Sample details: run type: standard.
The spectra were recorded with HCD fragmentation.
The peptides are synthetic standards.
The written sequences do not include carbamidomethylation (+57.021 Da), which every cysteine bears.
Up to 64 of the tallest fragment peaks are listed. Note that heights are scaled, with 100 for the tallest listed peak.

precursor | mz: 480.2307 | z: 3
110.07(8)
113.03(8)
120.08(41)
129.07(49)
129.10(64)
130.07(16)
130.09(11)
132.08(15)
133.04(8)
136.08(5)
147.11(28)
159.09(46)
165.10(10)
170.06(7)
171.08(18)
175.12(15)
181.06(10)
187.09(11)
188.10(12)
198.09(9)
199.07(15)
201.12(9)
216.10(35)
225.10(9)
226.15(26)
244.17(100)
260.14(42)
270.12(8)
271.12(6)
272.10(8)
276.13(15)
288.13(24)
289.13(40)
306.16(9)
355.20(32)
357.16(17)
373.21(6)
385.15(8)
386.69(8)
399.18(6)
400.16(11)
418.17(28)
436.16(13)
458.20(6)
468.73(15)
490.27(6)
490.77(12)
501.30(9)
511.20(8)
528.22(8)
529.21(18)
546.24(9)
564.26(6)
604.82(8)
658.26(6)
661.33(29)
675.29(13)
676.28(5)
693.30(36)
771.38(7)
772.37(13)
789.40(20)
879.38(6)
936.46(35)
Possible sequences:
- TNTWFQCKEPK	0.99
Modifications: only the fixed ones | Formula: C64H95N17O19S | Bonds covered: 8 of 10 | Measured neutral mass: 1437.670 Da | Order not fixed by the main ion series: T1-N2, T3-W4
Peaks accounted for: 120.08 immonium F; 129.10 y1-H2O; 130.09 y1-NH3; 133.04 immonium C(cam); 147.11 y1; 159.09 immonium W; 188.10 a2; 198.09 b2-H2O; 199.07 b2-NH3; 216.10 b2; 226.15 y2-H2O; 244.17 y2; 260.14 int TW-CO; 270.12 int TW-H2O; 276.13 int FQ; 288.13 int TW; 289.13 int CK; 355.20 y3-H2O; 373.21 y3; 386.69 y6-NH3^2; 400.16 int CKE-H2O; 418.17 int CKE; 436.16 int FQC; 468.73 y7^2; 501.30 y4; 546.24 int QCKE; 564.26 int FQCK; 661.33 y5; 771.38 y6-H2O; 772.37 y6-NH3; 789.40 y6; 936.46 y7